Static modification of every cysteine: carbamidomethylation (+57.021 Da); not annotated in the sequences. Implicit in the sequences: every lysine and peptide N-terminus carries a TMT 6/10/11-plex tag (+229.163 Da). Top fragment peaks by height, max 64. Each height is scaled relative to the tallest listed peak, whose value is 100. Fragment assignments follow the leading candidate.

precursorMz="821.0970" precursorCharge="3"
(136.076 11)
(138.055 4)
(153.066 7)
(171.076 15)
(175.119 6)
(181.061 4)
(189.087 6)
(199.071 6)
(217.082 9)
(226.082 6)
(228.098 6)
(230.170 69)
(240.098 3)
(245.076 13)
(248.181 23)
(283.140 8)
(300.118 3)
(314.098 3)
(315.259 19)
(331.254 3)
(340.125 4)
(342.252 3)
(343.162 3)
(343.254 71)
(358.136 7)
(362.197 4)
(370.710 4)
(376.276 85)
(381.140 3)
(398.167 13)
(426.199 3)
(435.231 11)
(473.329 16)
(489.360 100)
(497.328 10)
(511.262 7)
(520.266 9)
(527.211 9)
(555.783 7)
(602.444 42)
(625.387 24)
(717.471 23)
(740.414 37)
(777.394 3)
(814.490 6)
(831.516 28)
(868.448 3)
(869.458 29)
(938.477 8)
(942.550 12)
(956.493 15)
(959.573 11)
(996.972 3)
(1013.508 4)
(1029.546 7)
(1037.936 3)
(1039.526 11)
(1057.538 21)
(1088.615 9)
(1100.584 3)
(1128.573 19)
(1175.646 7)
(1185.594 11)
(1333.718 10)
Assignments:
ion	m/z
y1+	376.276
y2+	489.360
y3+	602.444
y4+	717.471
y5+	831.516
y6+	959.573
y7+	1088.615
y8+	1175.646
y10+	1333.718
b1+	343.254
b3+	497.328
b4+	625.387
b5+	740.414
b6+	869.458
b7+	956.493
b8+	1057.538
b9+	1128.573
b10+	1185.594
y5-NH3+	814.490
y6-NH3+	942.550
b7-H2O+	938.477
b8-H2O+	1039.526
a1+	315.259
a8+	1029.546
a9+	1100.584
internal ST-H2O	171.076
internal ST	189.087
internal ES-H2O	199.071
internal ES	217.082
internal DE	245.076
internal PGQ	283.140
internal NDI	343.162
internal QND	358.136
internal PGQD	398.167
internal PGQDE	527.211
tag ion	230.170
Call: LPGQDESTAGTSEQNDILK
Confidence: near certain, 99%
Elemental formula: C98[13C]8H175N25[15N]2O39 | Error: -2.3 ppm | Share of listed intensity explained: 82% | Backbone bonds with an ion: 17 of 18 | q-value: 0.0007 | Organism: Homo sapiens | Neutral mass: 2460.269 Da

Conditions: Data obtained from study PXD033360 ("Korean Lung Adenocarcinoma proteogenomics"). The origin of the sample is Homo sapiens. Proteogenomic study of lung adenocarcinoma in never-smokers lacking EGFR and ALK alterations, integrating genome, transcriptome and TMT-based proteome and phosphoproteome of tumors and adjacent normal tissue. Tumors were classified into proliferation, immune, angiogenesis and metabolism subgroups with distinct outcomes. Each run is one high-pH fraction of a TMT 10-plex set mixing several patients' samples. Sample details: material: lung tissue; clinical group: never-smoker lung adenocarcinoma without EGFR or ALK alteration; extract: tryptic peptides, high-pH reversed-phase fraction, global proteome; fraction: 2. Proteins were proteolysed with trypsin. These are HCD spectra acquired on Q Exactive.